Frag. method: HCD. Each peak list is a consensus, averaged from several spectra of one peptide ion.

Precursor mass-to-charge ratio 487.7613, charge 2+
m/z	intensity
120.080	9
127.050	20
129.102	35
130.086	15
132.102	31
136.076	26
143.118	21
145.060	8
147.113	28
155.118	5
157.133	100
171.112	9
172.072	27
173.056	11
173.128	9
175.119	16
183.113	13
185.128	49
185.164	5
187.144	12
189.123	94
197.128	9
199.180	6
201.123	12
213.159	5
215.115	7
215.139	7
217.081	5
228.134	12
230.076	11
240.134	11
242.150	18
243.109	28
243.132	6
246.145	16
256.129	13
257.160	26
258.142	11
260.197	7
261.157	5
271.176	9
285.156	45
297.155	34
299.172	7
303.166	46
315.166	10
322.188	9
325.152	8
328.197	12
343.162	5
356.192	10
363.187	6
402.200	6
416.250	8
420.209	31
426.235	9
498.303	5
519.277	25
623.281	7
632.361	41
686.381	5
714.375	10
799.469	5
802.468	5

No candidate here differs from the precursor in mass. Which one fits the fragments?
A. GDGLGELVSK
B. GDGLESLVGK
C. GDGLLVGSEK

The answer is C. The number of matched b and y ions is 6 for A, 6 for B and 9 for C.

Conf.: very strong, 99%
Peaks accounted for: 129.102 y1-H2O, 130.086 y1-NH3, 145.060 a2, 147.113 y1, 173.056 b2, 230.076 b3, 258.142 y2-H2O, 315.166 a4, 325.152 b4-H2O, 343.162 b4, 363.187 y3, 402.200 y4-H2O, 420.209 y4, 519.277 y5, 632.361 y6, 802.468 y8